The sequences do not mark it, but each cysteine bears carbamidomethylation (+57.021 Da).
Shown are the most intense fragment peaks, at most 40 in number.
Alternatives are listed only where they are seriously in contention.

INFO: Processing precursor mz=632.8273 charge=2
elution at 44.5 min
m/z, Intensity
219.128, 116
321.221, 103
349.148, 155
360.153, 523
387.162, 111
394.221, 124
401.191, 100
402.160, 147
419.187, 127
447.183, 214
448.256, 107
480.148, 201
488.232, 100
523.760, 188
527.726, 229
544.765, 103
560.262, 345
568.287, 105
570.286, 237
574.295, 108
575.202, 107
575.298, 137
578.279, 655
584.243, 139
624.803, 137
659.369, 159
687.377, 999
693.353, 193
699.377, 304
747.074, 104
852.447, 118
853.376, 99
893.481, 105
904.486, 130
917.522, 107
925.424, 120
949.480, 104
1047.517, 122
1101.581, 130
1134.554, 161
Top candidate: YGQKPLPFDSL (prob. 0.99)
Chemical formula: C60H89N13O17
Mass error: -7.8 ppm
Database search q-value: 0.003
Peptide ends: one end was not made by the enzyme
Order not fixed by the main ion series: G2-Q3, K4-P5, P7-D9, S10-L11
Identified fragments: 578.279: y5; 1101.581: y10; 349.148: b3; 574.295: b5; 687.377: b6; 523.760: b9 2+; 560.262: y5-H2O; 360.153: int(PFD); 447.183: int(PFDS); 570.286: int(PLPFD)

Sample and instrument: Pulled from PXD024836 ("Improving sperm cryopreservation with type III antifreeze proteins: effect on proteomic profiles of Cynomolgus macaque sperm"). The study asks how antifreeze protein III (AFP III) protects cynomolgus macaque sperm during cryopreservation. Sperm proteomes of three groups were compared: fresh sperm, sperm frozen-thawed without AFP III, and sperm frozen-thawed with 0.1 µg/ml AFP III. Proteins were proteolysed with trypsin. Instrument = timsTOF Pro.